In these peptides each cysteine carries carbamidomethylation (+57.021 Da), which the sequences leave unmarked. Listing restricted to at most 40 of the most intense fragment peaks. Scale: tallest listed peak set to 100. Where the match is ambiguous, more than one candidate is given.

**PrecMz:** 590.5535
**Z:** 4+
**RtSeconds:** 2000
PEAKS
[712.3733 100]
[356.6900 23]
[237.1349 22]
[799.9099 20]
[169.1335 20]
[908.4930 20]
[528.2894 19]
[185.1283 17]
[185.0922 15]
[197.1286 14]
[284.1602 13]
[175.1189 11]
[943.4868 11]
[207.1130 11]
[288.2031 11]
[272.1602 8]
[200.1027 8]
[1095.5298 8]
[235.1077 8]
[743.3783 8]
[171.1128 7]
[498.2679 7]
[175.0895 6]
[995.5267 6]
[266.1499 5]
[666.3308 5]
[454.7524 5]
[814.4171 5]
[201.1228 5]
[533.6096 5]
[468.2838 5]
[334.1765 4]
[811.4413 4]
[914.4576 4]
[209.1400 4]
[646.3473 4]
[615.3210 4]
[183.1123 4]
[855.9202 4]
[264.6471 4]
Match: VAYAQVEPGIHVSGHASQPQQR
Confidence in the match: high, 90%
Formula: C102H159N33O32 | Mass error: +0.8 ppm | Intensity explained: 22% | Species: Myxococcus xanthus | Observed mass: 2358.185 Da
Explained peaks: [(171.11, "b2"), (175.12, "y1"), (264.65, "y4^2"), (334.18, "b3"), (528.29, "y4"), (533.61, "y15^3"), (666.33, "y12^2"), (743.38, "y6"), (799.91, "y15^2"), (814.42, "y7"), (855.92, "y16-NH3^2"), (1095.53, "y10")]

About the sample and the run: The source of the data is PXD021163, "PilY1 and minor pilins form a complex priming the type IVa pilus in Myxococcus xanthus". The biological source of the sample is Myxococcus xanthus DK 1622. Experimental condition: strain: DK1622 derivative. Protease for the digest: trypsin. Recorded on Q Exactive.